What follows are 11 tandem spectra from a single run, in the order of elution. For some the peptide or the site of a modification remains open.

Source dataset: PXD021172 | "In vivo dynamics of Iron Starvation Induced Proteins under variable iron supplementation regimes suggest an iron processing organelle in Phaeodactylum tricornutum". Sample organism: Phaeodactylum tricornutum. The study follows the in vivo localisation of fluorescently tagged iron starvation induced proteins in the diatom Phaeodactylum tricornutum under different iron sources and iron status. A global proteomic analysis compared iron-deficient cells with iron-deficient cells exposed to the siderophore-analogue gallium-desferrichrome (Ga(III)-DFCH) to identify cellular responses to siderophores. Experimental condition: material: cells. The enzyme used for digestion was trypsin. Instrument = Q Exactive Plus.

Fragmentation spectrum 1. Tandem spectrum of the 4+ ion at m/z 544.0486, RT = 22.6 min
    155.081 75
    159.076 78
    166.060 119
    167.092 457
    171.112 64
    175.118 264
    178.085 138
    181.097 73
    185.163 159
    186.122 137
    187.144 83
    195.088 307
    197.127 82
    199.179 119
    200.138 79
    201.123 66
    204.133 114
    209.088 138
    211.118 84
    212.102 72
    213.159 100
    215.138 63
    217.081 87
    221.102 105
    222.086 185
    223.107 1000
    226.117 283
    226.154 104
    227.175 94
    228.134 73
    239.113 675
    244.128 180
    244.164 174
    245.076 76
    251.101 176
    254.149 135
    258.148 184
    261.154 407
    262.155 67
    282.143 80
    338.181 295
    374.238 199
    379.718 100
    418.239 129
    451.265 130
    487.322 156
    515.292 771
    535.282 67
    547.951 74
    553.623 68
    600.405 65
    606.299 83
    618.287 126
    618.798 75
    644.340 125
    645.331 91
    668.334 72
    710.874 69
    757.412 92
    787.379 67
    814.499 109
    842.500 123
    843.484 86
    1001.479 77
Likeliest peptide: THVILH[+57.0215]SNQKDENLLINK (prob. 0.65) or THVILHSNQKD[+57.0215]ENLLINK (prob. 0.05)
Measured neutral mass: 2172.165 Da
Annotation (first sequence): 261.15 (y2) | 374.24 (y3) | 487.32 (y4) | 244.16 (y4 2+) | 600.41 (y5) | 843.48 (y7) | 239.11 (b2) | 338.18 (b3) | 451.27 (b4) | 379.72 (b6 2+) | 787.38 (b13 2+) | 244.13 (y2-NH3) | 221.10 (b2-H2O) | 535.28 (b9-H2O 2+) | 211.12 (a2)

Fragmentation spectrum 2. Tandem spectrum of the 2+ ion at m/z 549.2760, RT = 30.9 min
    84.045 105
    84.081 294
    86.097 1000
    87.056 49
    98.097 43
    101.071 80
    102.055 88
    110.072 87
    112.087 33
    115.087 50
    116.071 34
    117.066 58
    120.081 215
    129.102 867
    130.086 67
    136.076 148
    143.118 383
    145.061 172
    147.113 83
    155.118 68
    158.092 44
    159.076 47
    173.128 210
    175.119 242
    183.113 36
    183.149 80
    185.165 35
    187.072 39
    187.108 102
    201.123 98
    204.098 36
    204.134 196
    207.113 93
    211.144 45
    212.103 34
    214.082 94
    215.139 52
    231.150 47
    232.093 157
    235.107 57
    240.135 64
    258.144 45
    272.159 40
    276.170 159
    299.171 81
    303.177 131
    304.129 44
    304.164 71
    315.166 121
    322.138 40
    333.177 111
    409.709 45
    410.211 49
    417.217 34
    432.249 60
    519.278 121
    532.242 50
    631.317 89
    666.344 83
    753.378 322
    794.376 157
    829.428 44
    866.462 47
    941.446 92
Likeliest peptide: SGSISFSVE[+57.0215]K (prob. 0.75)
Measured neutral mass: 1096.537 Da
Annotation: 147.11 (y1) | 333.18 (y2) | 432.25 (y3) | 519.28 (y4) | 666.34 (y5) | 753.38 (y6) | 866.46 (y7) | 145.06 (b2) | 232.09 (b3) | 129.10 (y1-H2O) | 130.09 (y1-NH3) | 315.17 (y2-H2O) | 214.08 (b3-H2O) | 117.07 (a2) | 204.10 (a3) | 240.14 (internal GSI-H2O) | 258.14 (internal GSI) | 304.13 (internal SFS-H2O) | 322.14 (internal SFS) | 84.08 (imm(K-NH3)) | 86.10 (imm(L/I)) | 120.08 (imm(F))

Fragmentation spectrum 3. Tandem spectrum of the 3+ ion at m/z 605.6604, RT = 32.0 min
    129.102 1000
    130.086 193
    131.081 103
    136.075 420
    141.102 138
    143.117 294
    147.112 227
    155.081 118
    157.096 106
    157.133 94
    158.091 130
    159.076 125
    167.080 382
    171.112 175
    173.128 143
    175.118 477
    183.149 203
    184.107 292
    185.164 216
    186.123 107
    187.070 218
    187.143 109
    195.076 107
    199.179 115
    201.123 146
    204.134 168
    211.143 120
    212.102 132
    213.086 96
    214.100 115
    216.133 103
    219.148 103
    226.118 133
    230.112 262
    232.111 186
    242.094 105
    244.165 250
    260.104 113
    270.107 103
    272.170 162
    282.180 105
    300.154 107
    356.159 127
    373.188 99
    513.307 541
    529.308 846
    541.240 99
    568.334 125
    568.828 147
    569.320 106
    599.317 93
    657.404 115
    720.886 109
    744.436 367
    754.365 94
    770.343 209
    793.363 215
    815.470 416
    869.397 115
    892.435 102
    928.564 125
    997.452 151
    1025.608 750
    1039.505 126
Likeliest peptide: QMLGETQPLASKPGSIR via the M+2 peak (prob. 0.99)
PTMs: none
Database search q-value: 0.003
Organism: Phaeodactylum tricornutum
Measured neutral mass: 1813.959 Da (M+2 peak)
Annotation: 175.12 (y1) | 529.31 (y5) | 657.40 (y6) | 744.44 (y7) | 815.47 (y8) | 928.56 (y9) | 1025.61 (y10) | 513.31 (y10 2+) | 720.89 (y14 2+) | 260.10 (b2) | 373.19 (b3) | 158.09 (y1-NH3) | 568.33 (y11-H2O 2+) | 568.83 (y11-NH3 2+) | 242.09 (b2-H2O) | 356.16 (b3-NH3) | 541.24 (b5-H2O) | 770.34 (b7-H2O) | 232.11 (a2) | 599.32 (precursor-NH3 3+) | 282.18 (internal PLA) | 300.15 (internal LGE)

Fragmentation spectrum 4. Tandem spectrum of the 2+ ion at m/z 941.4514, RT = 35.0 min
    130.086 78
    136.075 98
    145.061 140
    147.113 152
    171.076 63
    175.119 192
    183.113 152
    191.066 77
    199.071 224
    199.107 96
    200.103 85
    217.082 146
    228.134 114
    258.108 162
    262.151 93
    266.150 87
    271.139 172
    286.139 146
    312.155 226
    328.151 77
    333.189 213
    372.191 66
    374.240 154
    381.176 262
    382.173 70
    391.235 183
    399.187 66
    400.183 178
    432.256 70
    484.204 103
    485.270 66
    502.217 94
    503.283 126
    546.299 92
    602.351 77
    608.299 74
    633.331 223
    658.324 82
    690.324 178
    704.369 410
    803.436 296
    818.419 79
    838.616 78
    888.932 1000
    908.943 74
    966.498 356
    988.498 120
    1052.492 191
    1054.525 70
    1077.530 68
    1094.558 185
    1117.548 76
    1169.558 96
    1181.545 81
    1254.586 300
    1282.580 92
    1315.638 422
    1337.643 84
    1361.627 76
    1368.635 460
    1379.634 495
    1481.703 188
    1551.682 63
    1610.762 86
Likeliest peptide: AAQELNC[+57.0215]QYVASNVASR via the M+1 peak (prob. 0.99)
PTMs: carbamidomethylation on C7
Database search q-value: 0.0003
Organism: Phaeodactylum tricornutum
Measured neutral mass: 1880.888 Da (M+1 peak)
Annotation: 175.12 (y1) | 262.15 (y2) | 333.19 (y3) | 432.26 (y4) | 546.30 (y5) | 633.33 (y6) | 704.37 (y7) | 803.44 (y8) | 966.50 (y9) | 1094.56 (y10) | 1254.59 (y11) | 1368.64 (y12) | 1481.70 (y13) | 1610.76 (y14) | 271.14 (b3) | 400.18 (b4) | 1077.53 (y10-NH3) | 382.17 (b4-H2O) | 136.08 (imm(Y))

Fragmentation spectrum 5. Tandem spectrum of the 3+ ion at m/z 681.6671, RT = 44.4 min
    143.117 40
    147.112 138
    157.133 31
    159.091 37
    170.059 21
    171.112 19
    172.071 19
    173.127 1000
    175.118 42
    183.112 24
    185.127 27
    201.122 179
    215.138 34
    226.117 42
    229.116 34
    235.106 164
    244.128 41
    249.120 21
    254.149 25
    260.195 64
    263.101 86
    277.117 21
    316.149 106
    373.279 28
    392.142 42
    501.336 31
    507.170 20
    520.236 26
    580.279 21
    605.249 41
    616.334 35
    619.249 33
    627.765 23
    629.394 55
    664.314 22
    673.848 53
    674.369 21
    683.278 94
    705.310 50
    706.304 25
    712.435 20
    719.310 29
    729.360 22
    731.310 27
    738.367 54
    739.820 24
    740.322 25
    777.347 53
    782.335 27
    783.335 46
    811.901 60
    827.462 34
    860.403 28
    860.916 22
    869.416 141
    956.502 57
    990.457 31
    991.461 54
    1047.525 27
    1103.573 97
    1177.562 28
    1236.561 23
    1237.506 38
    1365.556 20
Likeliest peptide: SIDFED[+57.0215]KFEDMGAQLIK (prob. 0.15) or SIDFE[+57.0215]DKFEDMGAQLIK (prob. 0.10)
Measured neutral mass: 2041.979 Da
Annotation (first sequence): 147.11 (y1) | 260.20 (y2) | 373.28 (y3) | 501.34 (y4) | 629.39 (y6) | 201.12 (b2) | 316.15 (b3) | 520.24 (b8 2+) | 183.11 (b2-H2O) | 173.13 (a2) | 229.12 (internal ID) | 235.11 (internal DF-CO) | 249.12 (internal FE-CO) | 263.10 (internal DF) | 277.12 (internal FE) | 392.14 (internal DFE)

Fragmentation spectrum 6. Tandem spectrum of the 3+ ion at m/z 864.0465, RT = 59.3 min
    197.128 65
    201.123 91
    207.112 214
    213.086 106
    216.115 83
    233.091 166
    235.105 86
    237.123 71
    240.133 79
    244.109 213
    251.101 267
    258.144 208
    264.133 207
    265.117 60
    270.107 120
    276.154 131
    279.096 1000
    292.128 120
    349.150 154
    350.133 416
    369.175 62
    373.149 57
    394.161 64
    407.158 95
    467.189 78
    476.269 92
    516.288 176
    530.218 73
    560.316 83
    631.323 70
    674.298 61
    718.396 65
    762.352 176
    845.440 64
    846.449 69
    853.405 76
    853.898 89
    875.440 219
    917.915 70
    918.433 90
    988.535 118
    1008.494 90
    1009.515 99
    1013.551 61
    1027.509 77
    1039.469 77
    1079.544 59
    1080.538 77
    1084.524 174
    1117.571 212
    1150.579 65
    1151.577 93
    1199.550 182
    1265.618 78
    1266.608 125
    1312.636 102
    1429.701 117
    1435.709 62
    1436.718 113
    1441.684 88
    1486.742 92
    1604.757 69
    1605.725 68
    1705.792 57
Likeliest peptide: YDAYGWETYEIDGH[+57.0215]DLETVEK (prob. 0.50) or YDAYGWETYEIDGHD[+57.0215]LETVEK (prob. 0.25)
Measured neutral mass: 2589.118 Da
Annotation (first sequence): 276.15 (y2) | 476.27 (y4) | 718.40 (y6) | 1027.51 (y8) | 1084.52 (y9) | 1199.55 (y10) | 1312.64 (y11) | 1441.68 (y12) | 1604.76 (y13) | 1705.79 (y14) | 853.41 (y14 2+) | 917.92 (y15 2+) | 1039.47 (y17 2+) | 279.10 (b2) | 350.13 (b3) | 258.14 (y2-H2O) | 251.10 (a2) | 201.12 (internal TV) | 207.11 (internal AY-CO) | 235.11 (internal AY) | 237.12 (internal TY-CO) | 244.11 (internal GW) | 265.12 (internal TY) | 292.13 (internal AYG) | 373.15 (internal GWE) | 394.16 (internal ETY) | 407.16 (internal DAYG)

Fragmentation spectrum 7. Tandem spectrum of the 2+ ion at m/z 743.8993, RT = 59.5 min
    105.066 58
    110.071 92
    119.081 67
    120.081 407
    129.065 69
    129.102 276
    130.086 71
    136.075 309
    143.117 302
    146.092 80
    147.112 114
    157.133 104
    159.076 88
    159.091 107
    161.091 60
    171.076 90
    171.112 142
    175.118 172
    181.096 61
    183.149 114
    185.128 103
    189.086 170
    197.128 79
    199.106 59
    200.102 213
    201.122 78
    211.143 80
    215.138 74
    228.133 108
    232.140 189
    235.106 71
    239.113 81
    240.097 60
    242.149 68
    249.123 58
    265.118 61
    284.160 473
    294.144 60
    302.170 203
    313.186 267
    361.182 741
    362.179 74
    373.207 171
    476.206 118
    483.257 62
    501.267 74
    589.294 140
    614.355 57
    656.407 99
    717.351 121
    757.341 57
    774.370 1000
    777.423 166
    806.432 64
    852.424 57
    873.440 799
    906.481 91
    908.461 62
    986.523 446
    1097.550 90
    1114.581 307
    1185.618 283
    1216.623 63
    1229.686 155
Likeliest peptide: STIAQLVGQLDE[+57.0215]R (prob. 0.70)
Measured neutral mass: 1485.784 Da
Annotation: 175.12 (y1) | 361.18 (y2) | 476.21 (y3) | 589.29 (y4) | 717.35 (y5) | 774.37 (y6) | 873.44 (y7) | 986.52 (y8) | 1114.58 (y9) | 1185.62 (y10) | 189.09 (b2) | 302.17 (b3) | 373.21 (b4) | 501.27 (b5) | 614.36 (b6) | 757.34 (y6-NH3) | 1097.55 (y9-NH3) | 171.08 (b2-H2O) | 284.16 (b3-H2O) | 483.26 (b5-H2O) | 161.09 (a2) | 157.13 (internal IA-CO) | 185.13 (internal IA) | 197.13 (internal TI-H2O) | 200.10 (internal AQ) | 215.14 (internal TI) | 242.15 (internal QL) | 313.19 (internal IAQ)

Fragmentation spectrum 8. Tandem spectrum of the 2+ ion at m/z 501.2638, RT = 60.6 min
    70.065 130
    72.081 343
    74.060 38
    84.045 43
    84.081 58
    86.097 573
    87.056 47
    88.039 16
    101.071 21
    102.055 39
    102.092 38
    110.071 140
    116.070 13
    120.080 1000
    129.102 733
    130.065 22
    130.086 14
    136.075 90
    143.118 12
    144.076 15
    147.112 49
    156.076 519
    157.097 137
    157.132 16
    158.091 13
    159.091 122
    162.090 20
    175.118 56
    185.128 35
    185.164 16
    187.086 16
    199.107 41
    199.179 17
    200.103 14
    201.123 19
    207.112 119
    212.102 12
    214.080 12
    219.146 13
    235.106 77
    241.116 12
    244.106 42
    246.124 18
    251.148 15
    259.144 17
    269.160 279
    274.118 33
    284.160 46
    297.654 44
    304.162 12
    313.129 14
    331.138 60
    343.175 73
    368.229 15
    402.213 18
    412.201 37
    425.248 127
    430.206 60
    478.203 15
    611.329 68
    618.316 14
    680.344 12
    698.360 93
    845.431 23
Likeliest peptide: GVFSWGVIH (prob. 0.99)
PTMs: none
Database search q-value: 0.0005
Organism: Phaeodactylum tricornutum
Measured neutral mass: 1000.513 Da
Peptide ends: one end was not made by the enzyme
Annotation: 156.08 (y1) | 269.16 (y2) | 368.23 (y3) | 425.25 (y4) | 611.33 (y5) | 698.36 (y6) | 845.43 (y7) | 157.10 (b2) | 304.16 (b3) | 251.15 (y2-H2O) | 680.34 (y6-H2O) | 129.10 (a2) | 207.11 (internal FS-CO) | 235.11 (internal FS) | 244.11 (internal WG) | 246.12 (internal SW-CO) | 274.12 (internal SW) | 313.13 (internal SWG-H2O) | 331.14 (internal SWG) | 343.18 (internal WGV) | 430.21 (internal SWGV) | 72.08 (imm(V)) | 86.10 (imm(L/I)) | 110.07 (imm(H)) | 120.08 (imm(F)) | 159.09 (imm(W))

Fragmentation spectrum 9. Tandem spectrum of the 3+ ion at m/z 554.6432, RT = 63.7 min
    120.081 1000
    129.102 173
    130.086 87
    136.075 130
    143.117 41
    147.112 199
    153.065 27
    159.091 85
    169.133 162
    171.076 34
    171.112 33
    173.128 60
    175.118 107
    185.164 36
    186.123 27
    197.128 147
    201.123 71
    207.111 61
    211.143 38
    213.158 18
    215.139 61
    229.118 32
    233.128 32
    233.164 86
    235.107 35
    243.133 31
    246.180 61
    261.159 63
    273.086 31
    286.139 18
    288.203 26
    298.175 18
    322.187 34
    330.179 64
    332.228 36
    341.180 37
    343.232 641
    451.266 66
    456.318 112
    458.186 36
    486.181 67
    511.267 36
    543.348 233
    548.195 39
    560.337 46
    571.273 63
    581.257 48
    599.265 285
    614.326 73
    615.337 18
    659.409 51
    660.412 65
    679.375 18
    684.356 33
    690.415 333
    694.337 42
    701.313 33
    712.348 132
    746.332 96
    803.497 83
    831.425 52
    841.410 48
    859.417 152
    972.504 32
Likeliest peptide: unidentified
Measured neutral mass: 1660.908 Da

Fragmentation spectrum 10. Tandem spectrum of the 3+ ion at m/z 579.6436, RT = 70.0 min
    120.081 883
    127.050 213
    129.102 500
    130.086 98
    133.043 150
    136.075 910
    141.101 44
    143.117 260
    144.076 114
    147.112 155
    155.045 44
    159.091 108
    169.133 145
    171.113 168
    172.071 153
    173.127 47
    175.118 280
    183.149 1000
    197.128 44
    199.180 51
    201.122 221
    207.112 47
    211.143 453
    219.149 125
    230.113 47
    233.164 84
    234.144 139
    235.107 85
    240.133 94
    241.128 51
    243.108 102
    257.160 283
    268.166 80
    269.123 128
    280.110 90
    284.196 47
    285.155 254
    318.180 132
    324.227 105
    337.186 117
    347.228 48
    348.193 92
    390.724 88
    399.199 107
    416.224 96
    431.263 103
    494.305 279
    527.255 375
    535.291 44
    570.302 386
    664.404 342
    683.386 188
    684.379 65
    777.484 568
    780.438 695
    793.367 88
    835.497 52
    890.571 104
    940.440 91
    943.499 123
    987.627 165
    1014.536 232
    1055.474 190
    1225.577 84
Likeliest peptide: [+57.0215]-NINQPVAYPIFTFR (prob. 0.90)
PTMs: carbamidomethylation on the N-terminus
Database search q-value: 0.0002
Organism: Phaeodactylum tricornutum
Measured neutral mass: 1735.909 Da
Annotation: 175.12 (y1) | 570.30 (y4) | 683.39 (y5) | 780.44 (y6) | 390.72 (y6 2+) | 943.50 (y7) | 1014.54 (y8) | 172.07 (b1) | 285.16 (b2) | 399.20 (b3) | 527.26 (b4) | 144.08 (a1) | 257.16 (a2) | 143.12 (internal VA-CO) | 169.13 (internal PV-CO) | 171.11 (internal VA) | 183.15 (internal PI-CO) | 197.13 (internal PV) | 207.11 (internal AY-CO) | 211.14 (internal PI) | 235.11 (internal AY) | 243.11 (internal NQ) | 268.17 (internal PVA) | 120.08 (imm(F)) | 136.08 (imm(Y))

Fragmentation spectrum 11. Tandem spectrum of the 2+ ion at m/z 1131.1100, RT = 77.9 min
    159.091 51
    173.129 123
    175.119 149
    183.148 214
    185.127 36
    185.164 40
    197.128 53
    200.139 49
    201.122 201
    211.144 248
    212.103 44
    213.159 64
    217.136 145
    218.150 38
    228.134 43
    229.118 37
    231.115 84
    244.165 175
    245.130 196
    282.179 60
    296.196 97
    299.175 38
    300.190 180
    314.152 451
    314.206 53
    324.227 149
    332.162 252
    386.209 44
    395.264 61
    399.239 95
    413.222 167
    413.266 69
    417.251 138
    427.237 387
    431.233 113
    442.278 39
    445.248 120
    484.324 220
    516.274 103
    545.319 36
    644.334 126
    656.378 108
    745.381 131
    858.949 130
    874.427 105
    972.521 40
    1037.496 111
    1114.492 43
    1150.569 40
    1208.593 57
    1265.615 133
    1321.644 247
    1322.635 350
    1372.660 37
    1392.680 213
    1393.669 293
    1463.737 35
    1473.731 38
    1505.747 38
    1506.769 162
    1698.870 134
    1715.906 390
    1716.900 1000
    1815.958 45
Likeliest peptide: MLSIVPLLAGGGLYETGAGGSAPK via the M+2 peak (prob. 0.99)
PTMs: none
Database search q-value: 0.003
Organism: Phaeodactylum tricornutum
Measured neutral mass: 2260.205 Da (M+2 peak)
Annotation: 244.17 (y2) | 516.27 (y6) | 644.33 (y8) | 745.38 (y9) | 874.43 (y10) | 1037.50 (y11) | 1150.57 (y12) | 1321.64 (y15) | 1392.68 (y16) | 1505.75 (y17) | 1715.91 (y19) | 245.13 (b2) | 332.16 (b3) | 445.25 (b4) | 1698.87 (y19-NH3) | 314.15 (b3-H2O) | 427.24 (b4-H2O) | 217.14 (a2) | 417.25 (a4) | 228.13 (internal GGL) | 282.18 (internal SIV-H2O) | 296.20 (internal LSI-H2O) | 300.19 (internal SIV) | 314.21 (internal LSI) | 324.23 (internal PLL) | 395.26 (internal PLLA) | 1716.90 (y19 M+1)